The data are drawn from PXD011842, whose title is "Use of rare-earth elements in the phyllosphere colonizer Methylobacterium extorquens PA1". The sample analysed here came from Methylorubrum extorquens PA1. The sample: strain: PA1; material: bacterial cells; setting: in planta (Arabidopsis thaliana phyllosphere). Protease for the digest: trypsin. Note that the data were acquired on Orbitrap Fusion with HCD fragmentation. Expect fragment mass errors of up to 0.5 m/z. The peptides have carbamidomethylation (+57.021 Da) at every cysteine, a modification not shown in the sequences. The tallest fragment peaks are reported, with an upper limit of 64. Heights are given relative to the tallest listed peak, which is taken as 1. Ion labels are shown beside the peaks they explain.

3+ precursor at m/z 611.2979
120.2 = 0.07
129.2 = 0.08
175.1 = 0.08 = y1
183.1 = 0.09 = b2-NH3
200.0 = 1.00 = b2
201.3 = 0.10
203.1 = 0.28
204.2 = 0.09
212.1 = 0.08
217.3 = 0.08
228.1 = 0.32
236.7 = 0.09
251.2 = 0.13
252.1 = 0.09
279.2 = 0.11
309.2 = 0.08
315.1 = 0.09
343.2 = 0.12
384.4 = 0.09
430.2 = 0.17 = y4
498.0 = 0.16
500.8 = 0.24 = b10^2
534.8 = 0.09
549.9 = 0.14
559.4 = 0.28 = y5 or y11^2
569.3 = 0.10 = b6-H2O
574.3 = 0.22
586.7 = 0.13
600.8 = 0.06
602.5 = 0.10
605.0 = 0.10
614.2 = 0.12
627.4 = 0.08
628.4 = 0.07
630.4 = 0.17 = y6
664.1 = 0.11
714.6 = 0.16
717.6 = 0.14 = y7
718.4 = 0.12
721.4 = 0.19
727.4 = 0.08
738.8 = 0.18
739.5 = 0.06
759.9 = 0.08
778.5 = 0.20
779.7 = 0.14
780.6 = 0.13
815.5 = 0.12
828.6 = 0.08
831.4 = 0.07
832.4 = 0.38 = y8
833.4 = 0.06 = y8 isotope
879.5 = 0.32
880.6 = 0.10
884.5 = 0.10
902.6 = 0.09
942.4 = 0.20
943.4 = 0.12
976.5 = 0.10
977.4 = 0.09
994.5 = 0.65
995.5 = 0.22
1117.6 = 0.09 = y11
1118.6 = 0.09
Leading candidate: QASQTAQADVDSAEAALR (high)
PTMs: none
Molecular formula: C73H122N24O31
Intensity explained: 29%
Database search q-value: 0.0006
Order not shown by the fragments: Q1-A2, S3-Q7, A8-V10, A13-E14, A15-L17